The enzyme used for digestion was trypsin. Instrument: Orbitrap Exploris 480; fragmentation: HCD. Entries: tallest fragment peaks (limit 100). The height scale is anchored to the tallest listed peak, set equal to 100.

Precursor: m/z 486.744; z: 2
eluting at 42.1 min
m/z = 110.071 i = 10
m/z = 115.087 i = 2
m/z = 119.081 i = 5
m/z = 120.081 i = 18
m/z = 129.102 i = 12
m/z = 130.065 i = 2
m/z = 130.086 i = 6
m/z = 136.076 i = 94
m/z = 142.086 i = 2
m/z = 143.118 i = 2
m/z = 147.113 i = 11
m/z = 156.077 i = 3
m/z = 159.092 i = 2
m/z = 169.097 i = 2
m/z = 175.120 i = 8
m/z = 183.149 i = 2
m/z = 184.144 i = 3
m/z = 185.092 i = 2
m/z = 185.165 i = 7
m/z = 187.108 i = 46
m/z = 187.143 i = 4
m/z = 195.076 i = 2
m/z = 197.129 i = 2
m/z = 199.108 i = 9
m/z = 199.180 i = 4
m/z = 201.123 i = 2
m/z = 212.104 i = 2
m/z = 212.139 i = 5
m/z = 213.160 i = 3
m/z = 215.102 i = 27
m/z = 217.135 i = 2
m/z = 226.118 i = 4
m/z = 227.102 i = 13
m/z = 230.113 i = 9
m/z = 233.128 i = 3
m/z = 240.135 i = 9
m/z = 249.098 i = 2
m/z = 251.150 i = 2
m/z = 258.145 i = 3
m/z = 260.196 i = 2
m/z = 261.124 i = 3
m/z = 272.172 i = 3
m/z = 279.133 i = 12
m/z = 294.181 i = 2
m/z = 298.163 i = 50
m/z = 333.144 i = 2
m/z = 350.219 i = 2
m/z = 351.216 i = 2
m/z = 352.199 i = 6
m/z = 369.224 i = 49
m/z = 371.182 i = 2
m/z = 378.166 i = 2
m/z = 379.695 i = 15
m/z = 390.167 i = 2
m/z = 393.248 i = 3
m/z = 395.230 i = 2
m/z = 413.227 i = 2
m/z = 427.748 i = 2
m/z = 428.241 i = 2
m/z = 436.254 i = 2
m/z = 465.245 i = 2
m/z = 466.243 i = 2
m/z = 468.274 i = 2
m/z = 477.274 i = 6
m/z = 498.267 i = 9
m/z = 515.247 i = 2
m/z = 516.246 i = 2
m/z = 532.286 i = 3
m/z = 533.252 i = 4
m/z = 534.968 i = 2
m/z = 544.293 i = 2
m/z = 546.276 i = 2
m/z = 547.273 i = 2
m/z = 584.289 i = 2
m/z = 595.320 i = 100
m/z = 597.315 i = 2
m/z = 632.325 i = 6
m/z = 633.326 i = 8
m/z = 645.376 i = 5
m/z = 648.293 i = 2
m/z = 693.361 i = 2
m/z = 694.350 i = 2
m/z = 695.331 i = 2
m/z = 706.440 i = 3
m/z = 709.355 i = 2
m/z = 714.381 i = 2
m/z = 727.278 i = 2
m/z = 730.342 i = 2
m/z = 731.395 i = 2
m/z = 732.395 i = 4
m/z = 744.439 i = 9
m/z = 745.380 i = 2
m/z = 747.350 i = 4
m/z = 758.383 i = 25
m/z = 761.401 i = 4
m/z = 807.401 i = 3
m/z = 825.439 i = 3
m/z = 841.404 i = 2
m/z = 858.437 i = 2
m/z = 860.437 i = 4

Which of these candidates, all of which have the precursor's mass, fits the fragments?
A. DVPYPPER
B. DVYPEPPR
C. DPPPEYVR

DVYPEPPR, labeled B. Totals of matched b and y ions: 5 for A, 10 for B and 1 for C.

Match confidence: 0.99
Annotation:
* 136.076 = Imm-Y
* 175.120 = y1
* 187.108 = a2
* 199.108 = int PE-CO
* 215.102 = b2
* 227.102 = int PE
* 233.128 = int YP-CO
* 261.124 = int YP
* 272.172 = y2
* 298.163 = y5²⁺
* 351.216 = y3-H2O
* 352.199 = y3-NH3
* 369.224 = y3
* 371.182 = y6-NH3²⁺
* 378.166 = b3
* 379.695 = y6²⁺
* 390.167 = int YPE
* 498.267 = y4
* 595.320 = y5
* 758.383 = y6